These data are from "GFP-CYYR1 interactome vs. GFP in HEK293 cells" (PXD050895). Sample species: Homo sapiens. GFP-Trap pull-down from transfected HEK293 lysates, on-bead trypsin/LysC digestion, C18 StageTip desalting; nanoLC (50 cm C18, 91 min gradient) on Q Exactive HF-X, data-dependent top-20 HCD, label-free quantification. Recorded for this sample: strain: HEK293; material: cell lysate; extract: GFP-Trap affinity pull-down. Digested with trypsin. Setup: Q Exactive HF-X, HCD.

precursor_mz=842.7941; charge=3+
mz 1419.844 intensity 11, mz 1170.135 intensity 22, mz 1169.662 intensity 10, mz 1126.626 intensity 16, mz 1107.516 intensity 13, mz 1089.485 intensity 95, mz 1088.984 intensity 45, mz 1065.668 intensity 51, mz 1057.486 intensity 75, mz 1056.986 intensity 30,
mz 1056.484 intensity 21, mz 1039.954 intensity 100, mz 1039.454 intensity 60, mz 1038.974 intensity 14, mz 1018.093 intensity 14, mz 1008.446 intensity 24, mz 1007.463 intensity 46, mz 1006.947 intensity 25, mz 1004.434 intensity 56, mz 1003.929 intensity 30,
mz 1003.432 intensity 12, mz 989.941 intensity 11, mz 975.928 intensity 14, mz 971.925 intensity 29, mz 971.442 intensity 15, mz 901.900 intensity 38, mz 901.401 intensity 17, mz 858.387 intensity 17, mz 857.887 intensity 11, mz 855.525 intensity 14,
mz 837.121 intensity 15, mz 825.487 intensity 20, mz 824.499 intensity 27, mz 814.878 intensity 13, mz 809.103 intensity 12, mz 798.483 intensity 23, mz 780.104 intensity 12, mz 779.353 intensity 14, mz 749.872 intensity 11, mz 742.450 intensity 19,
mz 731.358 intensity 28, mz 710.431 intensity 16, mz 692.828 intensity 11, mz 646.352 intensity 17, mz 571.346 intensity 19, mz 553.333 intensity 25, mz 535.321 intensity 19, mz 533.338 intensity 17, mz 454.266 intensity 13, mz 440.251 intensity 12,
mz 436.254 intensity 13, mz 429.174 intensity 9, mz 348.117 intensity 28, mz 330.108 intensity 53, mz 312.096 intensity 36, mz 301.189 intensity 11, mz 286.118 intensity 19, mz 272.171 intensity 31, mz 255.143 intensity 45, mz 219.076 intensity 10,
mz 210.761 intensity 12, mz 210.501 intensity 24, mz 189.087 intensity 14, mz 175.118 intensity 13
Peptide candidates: {"TSSSETEEKKPEKPLILQSLGPK": "90%"}
Elemental formula: C110H188N28O39 | Precursor mass error: +0.6 ppm | Matched intensity: 15% | Bond coverage: 7 of 22 | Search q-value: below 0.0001 | Protein match: CD2-associated protein (CD2AP, Q9Y5K6) | Observed mass: 2525.360 Da | Order not fixed by the main ion series: T1-S2, S3-E5, T6-K10, P11-K13, P14-L15, L17-L20, G21-K23
Assignments: 189.087 -> b2, 301.189 -> y3, 533.338 -> y10^2, 710.431 -> y13^2, 731.358 -> b13^2, 742.450 -> y7, 780.104 -> y21^3, 837.121 -> prec-NH3^3, 855.525 -> y8, 1018.093 -> y18^2, 1065.668 -> y10, 1107.516 -> b10, 1419.844 -> y13